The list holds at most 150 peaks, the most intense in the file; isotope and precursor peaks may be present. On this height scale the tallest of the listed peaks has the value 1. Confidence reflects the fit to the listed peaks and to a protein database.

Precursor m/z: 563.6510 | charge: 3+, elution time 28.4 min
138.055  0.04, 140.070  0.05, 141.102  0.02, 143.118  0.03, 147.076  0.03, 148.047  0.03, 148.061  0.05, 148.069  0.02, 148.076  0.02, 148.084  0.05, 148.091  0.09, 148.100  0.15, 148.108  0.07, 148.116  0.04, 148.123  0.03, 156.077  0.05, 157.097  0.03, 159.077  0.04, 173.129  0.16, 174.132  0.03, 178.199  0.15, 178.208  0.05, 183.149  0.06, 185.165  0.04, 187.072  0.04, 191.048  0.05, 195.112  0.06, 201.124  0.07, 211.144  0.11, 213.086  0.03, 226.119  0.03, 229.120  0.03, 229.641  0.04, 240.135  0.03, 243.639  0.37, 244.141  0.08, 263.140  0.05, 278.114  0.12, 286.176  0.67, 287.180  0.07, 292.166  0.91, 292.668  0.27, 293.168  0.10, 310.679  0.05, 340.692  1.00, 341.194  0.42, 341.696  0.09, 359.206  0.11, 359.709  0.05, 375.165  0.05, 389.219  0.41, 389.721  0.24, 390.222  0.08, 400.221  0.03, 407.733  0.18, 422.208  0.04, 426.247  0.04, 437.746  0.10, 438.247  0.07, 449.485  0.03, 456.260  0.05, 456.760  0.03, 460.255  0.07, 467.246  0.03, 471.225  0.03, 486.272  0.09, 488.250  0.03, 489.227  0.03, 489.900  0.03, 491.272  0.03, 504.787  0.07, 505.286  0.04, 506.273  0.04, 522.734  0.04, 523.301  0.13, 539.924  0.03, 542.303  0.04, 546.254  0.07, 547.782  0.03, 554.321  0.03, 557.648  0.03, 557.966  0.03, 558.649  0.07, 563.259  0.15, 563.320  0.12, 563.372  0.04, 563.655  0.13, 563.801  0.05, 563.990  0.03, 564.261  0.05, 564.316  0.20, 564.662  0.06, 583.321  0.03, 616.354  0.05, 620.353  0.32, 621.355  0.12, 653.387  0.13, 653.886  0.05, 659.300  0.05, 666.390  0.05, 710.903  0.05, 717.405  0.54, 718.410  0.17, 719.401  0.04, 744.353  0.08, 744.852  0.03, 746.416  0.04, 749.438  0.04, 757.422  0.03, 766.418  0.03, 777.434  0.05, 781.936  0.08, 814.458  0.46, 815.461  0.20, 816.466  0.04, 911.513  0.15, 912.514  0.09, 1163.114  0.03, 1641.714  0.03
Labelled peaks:
* 147.076 = y1
* 195.112 = b2
* 292.166 = b3
* 293.168 = b3 isotope
* 389.219 = b4
* 390.222 = b4 isotope
* 486.272 = b5
* 557.648 = prec-H2O+++
* 563.655 = prec+++
* 563.990 = prec+++ isotope
* 583.321 = b6
* 749.438 = a8
* 777.434 = b8
ID: PPPPPPPPPVVGKDGLQ (very likely)
Modified residues: none | Precursor mass error: +0.8 ppm | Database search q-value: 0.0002 | Neutral mass: 1687.931 Da | Stretches of unproven order: P9-L16

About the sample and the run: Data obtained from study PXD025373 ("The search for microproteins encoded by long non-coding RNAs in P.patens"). The origin of the sample is Physcomitrium patens. Conditions of this sample: material: gametophore; extract: endogenous peptides. Proteolytic digestion was not part of the sample preparation. Mass spectrometer Q Exactive HF, fragmentation HCD.